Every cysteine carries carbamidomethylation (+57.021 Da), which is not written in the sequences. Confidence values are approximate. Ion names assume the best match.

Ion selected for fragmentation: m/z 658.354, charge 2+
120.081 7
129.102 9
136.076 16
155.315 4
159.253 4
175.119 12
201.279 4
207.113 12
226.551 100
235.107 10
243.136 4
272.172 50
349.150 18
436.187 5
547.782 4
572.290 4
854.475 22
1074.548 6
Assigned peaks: 175.12 = y1 +R | 272.17 = y2 +P | 854.48 = y8 | 235.11 = b2 +AY | 349.15 = b3 +N | 207.11 = a2 | 136.08 = imm Y
ID: AYNLPVSLADPR, probability 0.90
Monoisotopic mass: 1314.6932 Da; Bonds covered: 5 of 11; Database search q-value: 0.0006; Observed mass: 1314.693 Da

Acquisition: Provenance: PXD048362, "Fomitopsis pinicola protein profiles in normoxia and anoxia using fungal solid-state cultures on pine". Source species: Fomitopsis pinicola. Digest: trypsin. Mass spectrometer used: Orbitrap Exploris 480.